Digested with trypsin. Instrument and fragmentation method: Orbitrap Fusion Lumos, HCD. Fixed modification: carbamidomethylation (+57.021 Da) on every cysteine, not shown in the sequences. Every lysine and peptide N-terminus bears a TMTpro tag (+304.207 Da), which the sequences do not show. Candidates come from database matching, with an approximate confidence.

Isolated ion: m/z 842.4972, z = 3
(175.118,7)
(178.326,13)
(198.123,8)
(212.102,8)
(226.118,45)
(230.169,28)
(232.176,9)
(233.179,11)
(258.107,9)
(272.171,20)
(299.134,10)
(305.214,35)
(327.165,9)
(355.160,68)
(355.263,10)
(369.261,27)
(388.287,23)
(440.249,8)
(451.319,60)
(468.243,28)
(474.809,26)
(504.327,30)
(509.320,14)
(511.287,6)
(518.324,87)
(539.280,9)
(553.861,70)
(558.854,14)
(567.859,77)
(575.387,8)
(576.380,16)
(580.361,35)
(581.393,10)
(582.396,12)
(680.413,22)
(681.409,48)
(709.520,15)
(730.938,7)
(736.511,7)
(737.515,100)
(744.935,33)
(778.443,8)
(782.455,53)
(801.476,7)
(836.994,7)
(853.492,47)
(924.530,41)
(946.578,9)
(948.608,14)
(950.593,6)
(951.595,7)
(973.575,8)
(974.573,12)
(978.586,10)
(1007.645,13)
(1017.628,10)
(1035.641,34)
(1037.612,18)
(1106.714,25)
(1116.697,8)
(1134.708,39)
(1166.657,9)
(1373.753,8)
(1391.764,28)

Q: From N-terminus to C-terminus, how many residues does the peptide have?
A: 15 residues.

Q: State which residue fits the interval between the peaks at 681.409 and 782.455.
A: The peaks are 101.046 apart, matching threonine (T) with residue mass 101.048.

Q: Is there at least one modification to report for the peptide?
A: No modifications to list.

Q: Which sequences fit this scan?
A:
1. KPNSVPQELAATTEK: confident

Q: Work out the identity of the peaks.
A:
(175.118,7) ?
(178.326,13) ?
(198.123,8) internal PQ-CO
(212.102,8) internal PN
(226.118,45) internal PQ
(230.169,28) ?
(232.176,9) ?
(233.179,11) ?
(258.107,9) internal QE
(272.171,20) ?
(299.134,10) internal PNS
(305.214,35) tag ion
(327.165,9) ?
(355.160,68) internal PQE
(355.263,10) ?
(369.261,27) b1 2+
(388.287,23) ?
(440.249,8) ?
(451.319,60) y1
(468.243,28) internal PQEL
(474.809,26) b3 2+
(504.327,30) ?
(509.320,14) b4-H2O 2+
(511.287,6) ?
(518.324,87) b4 2+
(539.280,9) internal PQELA
(553.861,70) ?
(558.854,14) b5-H2O 2+
(567.859,77) b5 2+
(575.387,8) ?
(576.380,16) ?
(580.361,35) y2
(581.393,10) ?
(582.396,12) ?
(680.413,22) b7 2+
(681.409,48) y3
(709.520,15) a1
(730.938,7) ?
(736.511,7) ?
(737.515,100) b1
(744.935,33) b8 2+
(778.443,8) ?
(782.455,53) y4
(801.476,7) b9 2+
(836.994,7) b10 2+
(853.492,47) y5
(924.530,41) y6
(946.578,9) ?
(948.608,14) b3
(950.593,6) ?
(951.595,7) ?
(973.575,8) ?
(974.573,12) ?
(978.586,10) ?
(1007.645,13) a4
(1017.628,10) b4-H2O
(1035.641,34) b4
(1037.612,18) y7
(1106.714,25) a5
(1116.697,8) b5-H2O
(1134.708,39) b5
(1166.657,9) y8
(1373.753,8) y10-H2O
(1391.764,28) y10

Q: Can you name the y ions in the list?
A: y1, y2, y3, y4, y5, y6, y7, y8 and y10.